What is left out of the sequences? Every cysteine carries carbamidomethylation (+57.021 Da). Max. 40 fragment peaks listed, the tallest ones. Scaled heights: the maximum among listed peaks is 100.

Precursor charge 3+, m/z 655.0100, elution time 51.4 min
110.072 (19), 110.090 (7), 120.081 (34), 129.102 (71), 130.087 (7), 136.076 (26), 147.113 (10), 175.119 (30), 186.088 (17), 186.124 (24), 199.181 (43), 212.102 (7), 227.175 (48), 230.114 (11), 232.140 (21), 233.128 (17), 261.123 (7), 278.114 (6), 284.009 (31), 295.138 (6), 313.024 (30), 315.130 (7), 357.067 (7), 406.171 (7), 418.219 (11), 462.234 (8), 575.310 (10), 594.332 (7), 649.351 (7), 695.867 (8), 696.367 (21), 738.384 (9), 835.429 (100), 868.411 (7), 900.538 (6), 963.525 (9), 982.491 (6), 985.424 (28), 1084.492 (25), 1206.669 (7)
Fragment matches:
175.12,y1
232.14,y2
462.23,y4
575.31,y5
738.38,y6
835.43,y7
418.22,y7++
963.53,y8
696.37,y12++
230.11,b2
594.33,y10-H2O++
212.10,b2-H2O
982.49,b9-H2O
136.08,imm Y
ID: QTTQIN(deam)AELKPYITEGR (low, 45%) or QTTQ(deam)INAELKPYITEGR (very low, 30%) or QTTQINAELKPYITEGR with an M+1 precursor (very low, 20%)

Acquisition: Organism: Homo sapiens. The enzyme used for digestion was trypsin. Fragment ions were generated by HCD.